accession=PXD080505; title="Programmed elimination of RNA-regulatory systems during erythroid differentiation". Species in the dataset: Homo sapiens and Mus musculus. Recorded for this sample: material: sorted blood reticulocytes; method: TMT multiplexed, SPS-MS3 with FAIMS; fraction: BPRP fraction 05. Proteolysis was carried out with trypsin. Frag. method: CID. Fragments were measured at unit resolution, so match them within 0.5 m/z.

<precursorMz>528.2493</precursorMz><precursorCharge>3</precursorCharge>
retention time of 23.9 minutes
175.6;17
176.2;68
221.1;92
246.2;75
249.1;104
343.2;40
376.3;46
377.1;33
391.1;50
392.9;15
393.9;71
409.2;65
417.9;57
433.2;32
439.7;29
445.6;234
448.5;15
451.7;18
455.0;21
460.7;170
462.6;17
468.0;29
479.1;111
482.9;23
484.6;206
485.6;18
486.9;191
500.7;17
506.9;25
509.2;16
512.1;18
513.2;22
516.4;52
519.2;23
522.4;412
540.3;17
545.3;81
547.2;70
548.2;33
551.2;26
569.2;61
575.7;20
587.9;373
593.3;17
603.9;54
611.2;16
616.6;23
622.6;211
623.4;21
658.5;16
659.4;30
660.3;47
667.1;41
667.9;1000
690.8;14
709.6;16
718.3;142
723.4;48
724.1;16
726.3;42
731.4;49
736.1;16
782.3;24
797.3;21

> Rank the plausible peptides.
- FTC[+57.0215]MAWTHDGK[+229.1629] 0.99

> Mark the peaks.
- 667.9: y9(2+)
- 587.9: y8(2+)
- 445.6: y9(3+)
- 486.9: y6(2+)
- 718.3: y10(2+)
- 249.1: b2
- 221.1: a2
- 393.9: y5(2+)
- 409.2: b3
- 376.3: y1
- 433.2: y2
- 797.3: b6
- 575.7: b9(2+)

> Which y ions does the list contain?
y1, y2, y5, y6, y8, y9 and y10.

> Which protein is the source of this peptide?
Prolyl endopeptidase (Prep, Q9QUR6, Mus musculus), residues 173 to 183.

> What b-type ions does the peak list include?
b2, b3, b6 and b9.

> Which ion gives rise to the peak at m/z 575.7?
The m/z 575.7 peak is b9(2+), meaning the first 9 residues (FTCMAWTHD), charge 2+.